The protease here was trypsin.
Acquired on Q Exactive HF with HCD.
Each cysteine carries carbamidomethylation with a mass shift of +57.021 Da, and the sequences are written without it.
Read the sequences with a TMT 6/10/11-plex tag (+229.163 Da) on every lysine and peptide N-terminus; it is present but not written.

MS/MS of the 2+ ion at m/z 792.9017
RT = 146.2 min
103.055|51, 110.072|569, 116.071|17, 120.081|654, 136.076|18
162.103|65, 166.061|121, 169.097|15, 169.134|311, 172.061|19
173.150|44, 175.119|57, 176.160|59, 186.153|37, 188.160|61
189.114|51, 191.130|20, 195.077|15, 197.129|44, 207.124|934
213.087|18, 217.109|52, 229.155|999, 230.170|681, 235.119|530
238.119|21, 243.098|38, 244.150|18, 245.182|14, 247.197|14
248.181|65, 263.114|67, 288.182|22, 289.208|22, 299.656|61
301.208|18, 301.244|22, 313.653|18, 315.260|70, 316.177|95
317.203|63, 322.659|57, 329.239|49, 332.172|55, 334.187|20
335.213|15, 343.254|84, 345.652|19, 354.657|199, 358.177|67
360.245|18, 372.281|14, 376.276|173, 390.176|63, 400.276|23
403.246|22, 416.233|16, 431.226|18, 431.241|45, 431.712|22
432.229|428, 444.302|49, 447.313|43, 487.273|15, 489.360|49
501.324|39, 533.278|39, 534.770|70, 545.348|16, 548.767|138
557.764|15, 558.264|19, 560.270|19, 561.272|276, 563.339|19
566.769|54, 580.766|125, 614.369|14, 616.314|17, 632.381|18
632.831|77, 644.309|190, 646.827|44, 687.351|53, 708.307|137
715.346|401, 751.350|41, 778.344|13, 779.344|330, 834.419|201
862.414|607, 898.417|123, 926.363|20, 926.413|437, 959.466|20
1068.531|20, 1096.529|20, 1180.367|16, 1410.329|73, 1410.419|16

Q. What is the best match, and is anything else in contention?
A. SDEM(+15.99)AFPHPVPL, probability 99%

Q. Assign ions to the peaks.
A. {"229.155": "y2", "230.170": "intact tag", "120.081": "immonium F", "862.414": "b6-CH4SO", "110.072": "immonium H", "926.413": "b6", "432.229": "b2", "715.346": "b5-CH4SO", "779.344": "b5", "561.272": "b3", "644.309": "b4-CH4SO", "708.307": "b4", "580.766": "b8 2+", "898.417": "a6", "317.203": "b1", "332.172": "int(PHP)", "431.241": "int(PHPV)", "751.350": "a5", "533.278": "a3", "289.208": "a1", "334.187": "int(HPV)", "1096.529": "b8-CH4SO", "959.466": "b7-CH4SO"}

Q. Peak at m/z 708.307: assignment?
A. At m/z 708.307: b4, corresponding to the first 4 residues (SDEM), charge 1+.

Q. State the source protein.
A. Light harvesting protein (Lhcf21_1, R1CGG7), residues 161 to 172.

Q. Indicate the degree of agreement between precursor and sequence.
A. With a calculated m/z of 792.9001, the error comes to +2.0 ppm.

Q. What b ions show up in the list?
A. b1, b2, b3, b4, b5, b6 and b8.